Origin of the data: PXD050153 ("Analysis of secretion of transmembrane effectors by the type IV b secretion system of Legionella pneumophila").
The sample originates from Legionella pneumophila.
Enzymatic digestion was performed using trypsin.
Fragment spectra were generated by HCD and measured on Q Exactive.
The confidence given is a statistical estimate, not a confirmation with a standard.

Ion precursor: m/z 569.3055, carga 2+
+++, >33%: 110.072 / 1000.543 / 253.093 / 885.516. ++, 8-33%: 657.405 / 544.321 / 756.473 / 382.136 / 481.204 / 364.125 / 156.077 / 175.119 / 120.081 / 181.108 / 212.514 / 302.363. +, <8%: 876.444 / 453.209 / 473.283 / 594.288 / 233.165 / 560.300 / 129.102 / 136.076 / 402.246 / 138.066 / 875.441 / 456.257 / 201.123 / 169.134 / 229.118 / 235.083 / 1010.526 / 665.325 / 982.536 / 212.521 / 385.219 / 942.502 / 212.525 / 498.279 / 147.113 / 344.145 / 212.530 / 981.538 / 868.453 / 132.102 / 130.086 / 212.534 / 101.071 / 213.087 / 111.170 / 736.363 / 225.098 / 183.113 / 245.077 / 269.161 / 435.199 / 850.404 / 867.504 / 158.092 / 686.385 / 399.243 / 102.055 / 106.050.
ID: HDEVIAAGGLR - confident
Monoisotopic mass: 1136.5938 Da; Backbone bonds with an ion: 9 of 10; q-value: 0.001; From protein: Protein translocase subunit SecA (secA, Q5ZVH7); Precursor neutral mass: 1136.596 Da
Annotation: 175.119 -> y(1), 402.246 -> y(4), 473.283 -> y(5), 544.321 -> y(6), 657.405 -> y(7), 756.473 -> y(8), 885.516 -> y(9), 1000.543 -> y(10), 253.093 -> b(2), 382.136 -> b(3), 481.204 -> b(4), 594.288 -> b(5), 665.325 -> b(6), 736.363 -> b(7), 850.404 -> b(9), 158.092 -> y(1)-NH3, 385.219 -> y(4)-NH3, 456.257 -> y(5)-NH3, 867.504 -> y(9)-H2O, 982.536 -> y(10)-H2O, 235.083 -> b(2)-H2O, 364.125 -> b(3)-H2O, 225.098 -> a(2), 453.209 -> a(4), 560.300 -> precursor-H2O++, 201.123 -> internal EV-CO, 229.118 -> internal EV, 245.077 -> internal DE, 344.145 -> internal DEV, 102.055 -> immonium E, 110.072 -> immonium H